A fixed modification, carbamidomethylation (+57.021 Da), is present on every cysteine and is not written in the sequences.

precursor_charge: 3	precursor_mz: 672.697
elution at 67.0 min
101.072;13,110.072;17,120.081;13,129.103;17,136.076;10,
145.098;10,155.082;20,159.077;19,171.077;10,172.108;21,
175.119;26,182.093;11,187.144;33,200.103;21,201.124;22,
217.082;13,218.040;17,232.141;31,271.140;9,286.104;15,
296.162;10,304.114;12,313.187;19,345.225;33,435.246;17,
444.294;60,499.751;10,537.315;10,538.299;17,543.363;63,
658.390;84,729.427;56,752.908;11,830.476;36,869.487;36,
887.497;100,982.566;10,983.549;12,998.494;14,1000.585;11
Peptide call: QALK(+114.04)SASTDLGTADVVLGR
Match confidence: 99%
Molecular formula: C84H146N26O31
Matched intensity: 80%
Cleavages seen: 12 of 18
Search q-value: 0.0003
Taxon: Homo sapiens
Neutral mass: 2015.069 Da
Order not fixed by the main ion series: Q1-A2, K4-D9
Annotation:
101.07  a1
159.08  internal SA
172.11  a2
175.12  y1
182.09  b2-H2O
200.10  b2
217.08  internal TD
232.14  y2
286.10  internal STD-H2O
296.16  b3-NH3
304.11  internal STD
313.19  b3
345.23  y3
435.25  y9-H2O++
444.29  y4
499.75  b9-H2O++
537.32  b4-H2O
538.30  b4-NH3
543.36  y5
658.39  y6
729.43  y7
830.48  y8
869.49  y9-H2O
887.50  y9
982.57  y10-H2O
983.55  y10-NH3
998.49  b9-H2O
1000.59  y10

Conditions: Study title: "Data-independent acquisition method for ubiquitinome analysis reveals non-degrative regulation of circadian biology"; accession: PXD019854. The sample originates from Homo sapiens. Recorded for this sample: strain: U2OS; material: cells; treatment: MG132 (proteasome inhibitor); dose: 10 µM; time: 4 h; medium: DMEM with 10% fetal bovine serum; extract: diGly (K-ε-GG) antibody enrichment; fraction: pool P2. The digest was prepared with trypsin. These are HCD spectra acquired on Q Exactive.